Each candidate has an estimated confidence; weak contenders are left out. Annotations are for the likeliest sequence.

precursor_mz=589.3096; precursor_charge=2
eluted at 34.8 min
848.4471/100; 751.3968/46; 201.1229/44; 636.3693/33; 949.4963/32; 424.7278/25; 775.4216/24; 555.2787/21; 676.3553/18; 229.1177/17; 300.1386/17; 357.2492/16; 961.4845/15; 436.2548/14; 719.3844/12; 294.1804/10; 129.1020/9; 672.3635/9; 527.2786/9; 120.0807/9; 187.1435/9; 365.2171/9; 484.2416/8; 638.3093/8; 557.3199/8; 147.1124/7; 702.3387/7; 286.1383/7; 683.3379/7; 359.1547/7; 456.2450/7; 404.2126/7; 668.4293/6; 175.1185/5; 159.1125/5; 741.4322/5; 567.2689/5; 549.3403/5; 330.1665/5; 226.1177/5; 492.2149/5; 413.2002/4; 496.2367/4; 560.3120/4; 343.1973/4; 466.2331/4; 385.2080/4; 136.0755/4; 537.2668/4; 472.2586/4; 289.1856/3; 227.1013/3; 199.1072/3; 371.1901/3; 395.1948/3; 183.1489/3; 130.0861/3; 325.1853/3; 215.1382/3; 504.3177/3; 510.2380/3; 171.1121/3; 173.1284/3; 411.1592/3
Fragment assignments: 147.1124 is y_1; 294.1804 is y_2; 365.2171 is y_3; 436.2548 is y_4; 549.3403 is y_5; 636.3693 is y_6; 751.3968 is y_7; 848.4471 is y_8; 424.7278 is y_8 2+; 949.4963 is y_9; 229.1177 is b_2; 330.1665 is b_3; 129.1020 is y_1-H2O; 130.0861 is y_1-NH3; 201.1229 is a_2; 171.1121 is int TP-CO; 187.1435 is int IT-CO; 199.1072 is int TP; 215.1382 is int IT; 343.1973 is int SLAA; 413.2002 is int PDSL; 484.2416 is int PDSLA; 555.2787 is int PDSLAA; 120.0807 is Imm-F
Peptide matches:
1) DITPDSLAAFK (prob. 0.99)
Mods: none
Chemical formula: C53H84N12O18
Precursor mass error: +1.7 ppm
Explained intensity: 61%
Cleavages seen: 9 of 10
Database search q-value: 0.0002
From protein: Acetyltransferase component of pyruvate dehydrogenase complex (PPAR00522_LOCUS18700, A0A7S0YMC2)
Position in protein: 252-262

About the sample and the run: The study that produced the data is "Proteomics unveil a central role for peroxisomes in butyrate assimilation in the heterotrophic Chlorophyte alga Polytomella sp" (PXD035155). Material from Polytomella sp. SAG 198.80 was analysed. Protein cleavage by trypsin. The instrument in this experiment was Q Exactive HF.